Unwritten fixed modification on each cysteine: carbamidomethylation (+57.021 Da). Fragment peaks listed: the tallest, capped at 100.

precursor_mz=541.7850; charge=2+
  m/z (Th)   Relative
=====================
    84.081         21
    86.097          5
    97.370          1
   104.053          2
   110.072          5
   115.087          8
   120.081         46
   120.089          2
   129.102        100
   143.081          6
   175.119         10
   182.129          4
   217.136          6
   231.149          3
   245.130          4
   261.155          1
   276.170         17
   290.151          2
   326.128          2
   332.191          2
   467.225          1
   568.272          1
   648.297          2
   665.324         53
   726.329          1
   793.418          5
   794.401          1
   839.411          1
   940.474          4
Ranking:
- AAFKPTYER	99%
Formula: C50H75N13O14
Monoisotopic mass: 1081.5556 Da
Mass error: -0.2 ppm
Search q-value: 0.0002
Order not shown by the fragments: Y7-E8
Peaks accounted for: 84.081: immonium K-NH3; 115.087: a2; 120.081: immonium F; 143.081: b2; 175.119: y1; 276.170: internal-FK; 290.151: b3; 467.225: y3; 568.272: y4; 648.297: y5-NH3; 665.324: y5; 793.418: y6

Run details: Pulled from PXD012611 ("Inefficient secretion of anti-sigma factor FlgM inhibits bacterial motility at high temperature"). The sample derives from Escherichia coli. Recorded for this sample: run type: fraction series; material: cells; pool: peptides of all growth temperatures (37°C and 42°C); extract: high pH reversed-phase peptide fraction. Proteins were proteolysed with trypsin. Acquisition instrument: Q Exactive.